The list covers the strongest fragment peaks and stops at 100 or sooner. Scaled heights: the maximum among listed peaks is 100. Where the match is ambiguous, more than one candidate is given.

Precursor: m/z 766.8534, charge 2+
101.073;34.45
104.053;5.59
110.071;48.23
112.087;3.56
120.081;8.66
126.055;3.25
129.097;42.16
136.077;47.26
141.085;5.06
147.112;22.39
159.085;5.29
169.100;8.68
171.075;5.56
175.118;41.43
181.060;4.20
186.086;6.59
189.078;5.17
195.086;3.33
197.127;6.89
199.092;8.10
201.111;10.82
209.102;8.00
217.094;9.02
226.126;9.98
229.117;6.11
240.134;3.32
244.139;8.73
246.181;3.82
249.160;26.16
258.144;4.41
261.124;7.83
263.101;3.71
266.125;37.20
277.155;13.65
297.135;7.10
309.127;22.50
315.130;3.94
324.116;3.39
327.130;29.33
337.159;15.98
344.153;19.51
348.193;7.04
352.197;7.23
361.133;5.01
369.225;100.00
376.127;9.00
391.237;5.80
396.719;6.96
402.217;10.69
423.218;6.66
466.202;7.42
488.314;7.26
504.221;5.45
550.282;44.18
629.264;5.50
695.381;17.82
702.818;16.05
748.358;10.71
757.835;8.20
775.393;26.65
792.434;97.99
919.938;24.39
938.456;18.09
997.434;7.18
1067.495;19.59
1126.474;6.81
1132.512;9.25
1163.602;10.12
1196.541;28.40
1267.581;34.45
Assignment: AGHAEEYGAETLER
Est. probability: 99%
PTMs: none
Theoretical neutral mass: 1531.6903 Da
Precursor error: +1.3 ppm
Intensity explained: 34%
Backbone bonds with an ion: 7 of 13
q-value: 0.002
Observed mass: 1531.692 Da
Cleavage: one end was not made by the enzyme
Residues the ladder does not order: A1-G2, G8-E13
Peak labels: 101.073 [a2], 110.071 [H immonium], 112.087 [R-NH3 immonium], 136.077 [Y immonium], 175.118 [y1], 266.125 [b3], 337.159 [b4], 466.202 [b5], 702.818 [y12²⁺], 757.835 [p-H2O²⁺], 775.393 [y7], 938.456 [y8], 1067.495 [y9], 1196.541 [y10], 1267.581 [y11]

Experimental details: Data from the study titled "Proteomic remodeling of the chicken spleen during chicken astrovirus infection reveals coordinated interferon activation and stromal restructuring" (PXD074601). The origin of the sample is Gallus gallus. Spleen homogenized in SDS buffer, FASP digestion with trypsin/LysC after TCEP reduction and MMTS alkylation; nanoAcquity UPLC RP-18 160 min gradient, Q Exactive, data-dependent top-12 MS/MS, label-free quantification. Proteins were subjected to digestion with trypsin. Data were collected on Q Exactive.